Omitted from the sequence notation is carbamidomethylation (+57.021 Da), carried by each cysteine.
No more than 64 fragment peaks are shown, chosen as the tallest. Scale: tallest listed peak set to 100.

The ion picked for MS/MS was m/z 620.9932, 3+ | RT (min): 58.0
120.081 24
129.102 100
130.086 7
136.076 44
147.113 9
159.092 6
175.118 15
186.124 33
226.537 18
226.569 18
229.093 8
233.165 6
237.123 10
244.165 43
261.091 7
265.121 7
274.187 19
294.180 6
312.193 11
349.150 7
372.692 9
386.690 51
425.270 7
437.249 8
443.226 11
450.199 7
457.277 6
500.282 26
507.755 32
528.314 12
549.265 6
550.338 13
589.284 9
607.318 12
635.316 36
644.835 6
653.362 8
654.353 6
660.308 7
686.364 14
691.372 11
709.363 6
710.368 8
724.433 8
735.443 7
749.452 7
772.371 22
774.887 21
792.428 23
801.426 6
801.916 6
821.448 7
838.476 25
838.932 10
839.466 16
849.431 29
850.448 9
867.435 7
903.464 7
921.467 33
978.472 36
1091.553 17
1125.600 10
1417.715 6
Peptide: KAIMEYFENGKLVYR
Confidence: high
Lower-ranked matches: none found
Elemental formula: C86H133N21O23S; Monoisotopic mass: 1859.9604 Da; Precursor error: -1.4 ppm; Intensity explained: 16%; Backbone bonds with an ion: 8 of 14; Species: Fervidobacterium pennivorans; Neutral mass: 1859.958 Da; Order not shown by the fragments: K1-I3, F7-N9, G10-K11, V13-Y14
What each peak is:
- y(1)+ +R, 175.118
- y(3)+ +VY, 437.249
- y(4)+ +L, 550.338
- y(6)+ +GK, 735.443
- y(9)+ +FEN, 1125.600
- y(10)++ +Y, 644.835
- y(11)+ +E, 1417.715
- y(11)++, 709.363
- y(12)++ +M, 774.887
- F immonium, 120.081
- Y immonium, 136.076
Likely also present: RYESVHLEYWPEVR, 3+, precursor 621.64. Ions: y(2)+ 274.187, y(4)+ 500.282, b(5)+ 635.316, y(5)+ 686.364, b(6)+ 772.371, y(7)+ 978.472, y(8)+ 1091.553

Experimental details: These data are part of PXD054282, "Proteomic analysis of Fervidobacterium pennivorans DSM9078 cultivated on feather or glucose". Taxonomy: Fervidobacterium pennivorans DSM 9078. Experimental condition: strain: DSM 9078; genome: CP003260. Protease for the digest: trypsin. Spectrometer: Orbitrap Exploris 480.